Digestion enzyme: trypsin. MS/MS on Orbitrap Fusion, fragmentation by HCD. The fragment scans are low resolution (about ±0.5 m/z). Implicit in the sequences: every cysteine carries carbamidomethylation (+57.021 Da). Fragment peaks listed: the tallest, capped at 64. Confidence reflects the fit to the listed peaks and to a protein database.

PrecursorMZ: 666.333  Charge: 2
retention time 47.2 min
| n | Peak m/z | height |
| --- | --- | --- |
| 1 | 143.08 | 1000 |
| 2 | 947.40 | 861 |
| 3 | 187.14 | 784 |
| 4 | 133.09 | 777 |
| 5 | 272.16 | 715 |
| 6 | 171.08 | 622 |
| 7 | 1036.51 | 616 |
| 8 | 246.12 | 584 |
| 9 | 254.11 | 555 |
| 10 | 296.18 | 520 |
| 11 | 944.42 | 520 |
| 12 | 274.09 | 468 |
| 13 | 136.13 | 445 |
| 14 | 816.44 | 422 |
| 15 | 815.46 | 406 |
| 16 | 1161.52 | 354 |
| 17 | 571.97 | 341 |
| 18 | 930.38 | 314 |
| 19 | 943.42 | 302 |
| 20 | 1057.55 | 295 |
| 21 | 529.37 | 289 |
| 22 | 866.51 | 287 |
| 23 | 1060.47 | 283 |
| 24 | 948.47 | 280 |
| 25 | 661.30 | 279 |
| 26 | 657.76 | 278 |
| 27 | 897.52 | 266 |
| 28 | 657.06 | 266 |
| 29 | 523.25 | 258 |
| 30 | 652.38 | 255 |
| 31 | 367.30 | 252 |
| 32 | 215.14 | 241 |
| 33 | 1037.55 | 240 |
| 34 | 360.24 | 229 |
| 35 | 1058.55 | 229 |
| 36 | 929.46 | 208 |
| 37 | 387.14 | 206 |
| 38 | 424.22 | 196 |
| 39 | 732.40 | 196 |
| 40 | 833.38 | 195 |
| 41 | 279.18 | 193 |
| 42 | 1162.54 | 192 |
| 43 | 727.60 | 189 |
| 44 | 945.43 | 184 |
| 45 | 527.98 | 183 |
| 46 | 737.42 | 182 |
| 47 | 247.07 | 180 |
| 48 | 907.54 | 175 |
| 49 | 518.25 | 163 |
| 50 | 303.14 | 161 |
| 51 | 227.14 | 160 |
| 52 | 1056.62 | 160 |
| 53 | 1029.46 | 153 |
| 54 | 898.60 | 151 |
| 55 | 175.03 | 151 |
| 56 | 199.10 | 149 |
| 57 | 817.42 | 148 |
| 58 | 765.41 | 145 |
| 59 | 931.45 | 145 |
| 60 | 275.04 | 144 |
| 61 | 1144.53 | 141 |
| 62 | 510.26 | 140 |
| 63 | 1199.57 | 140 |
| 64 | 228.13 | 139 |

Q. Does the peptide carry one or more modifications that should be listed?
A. No, none.

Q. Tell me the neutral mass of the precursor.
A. In daltons, 1330.651, from (m/z − 1.00728) × 2.

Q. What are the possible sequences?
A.
#1 GITINTAHVEYN (99%)

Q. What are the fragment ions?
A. 133.09 -> y(1), 296.18 -> y(2), 661.30 -> y(5), 732.40 -> y(6), 833.38 -> y(7), 947.40 -> y(8), 1060.47 -> y(9), 1161.52 -> y(10), 171.08 -> b(2), 272.16 -> b(3), 907.54 -> b(9), 1036.51 -> b(10), 1199.57 -> b(11), 930.38 -> y(8)-NH3, 1144.53 -> y(10)-NH3, 254.11 -> b(3)-H2O, 367.30 -> b(4)-H2O, 143.08 -> a(2), 136.13 -> imm. Y, 931.45 -> y(8)-NH3 iso1, 948.47 -> y(8) iso1, 1037.55 -> b(10) iso1, 1162.54 -> y(10) iso1